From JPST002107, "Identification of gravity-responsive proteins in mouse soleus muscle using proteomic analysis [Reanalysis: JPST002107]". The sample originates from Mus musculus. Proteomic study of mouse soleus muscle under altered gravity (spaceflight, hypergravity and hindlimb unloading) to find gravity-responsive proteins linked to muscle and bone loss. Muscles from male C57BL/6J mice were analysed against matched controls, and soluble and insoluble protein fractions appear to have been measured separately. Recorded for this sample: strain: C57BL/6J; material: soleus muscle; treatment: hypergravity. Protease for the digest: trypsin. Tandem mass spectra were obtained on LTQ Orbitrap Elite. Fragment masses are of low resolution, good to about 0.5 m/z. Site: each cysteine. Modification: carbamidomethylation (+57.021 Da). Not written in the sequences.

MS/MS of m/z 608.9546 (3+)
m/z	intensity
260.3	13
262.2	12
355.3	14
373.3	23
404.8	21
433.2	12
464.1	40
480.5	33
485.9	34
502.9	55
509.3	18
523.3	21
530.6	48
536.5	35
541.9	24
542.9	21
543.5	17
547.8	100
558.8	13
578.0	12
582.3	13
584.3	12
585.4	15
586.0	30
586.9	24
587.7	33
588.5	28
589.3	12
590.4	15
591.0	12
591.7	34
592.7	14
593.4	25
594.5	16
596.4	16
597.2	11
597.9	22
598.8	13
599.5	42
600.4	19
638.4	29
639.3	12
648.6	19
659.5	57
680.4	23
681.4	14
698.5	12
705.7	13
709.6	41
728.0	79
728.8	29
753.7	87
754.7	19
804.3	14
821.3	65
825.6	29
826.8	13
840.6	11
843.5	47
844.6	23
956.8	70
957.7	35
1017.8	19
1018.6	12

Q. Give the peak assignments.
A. 523.3 -> y4; 262.2 -> y4 2+; 638.4 -> y5 +D; 709.6 -> y6 +A; 355.3 -> y6 2+; 404.8 -> y7 2+ +V; 586.0 -> y10 2+ +SCD; 659.5 -> y11 2+ +F; 728.0 -> y12 2+ +H; 485.9 -> y12 3+; 821.3 -> y13 2+ +W; 547.8 -> y13 3+; 509.3 -> b8 2+; 558.8 -> b9 2+ +V; 680.4 -> b12 2+ +ADG; 639.3 -> y5 M+1

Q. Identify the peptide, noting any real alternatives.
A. ALWHFSCDVADGKYR
Est. probability: 0.99

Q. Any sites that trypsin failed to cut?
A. The chain stayed uncut after K13, which makes 1.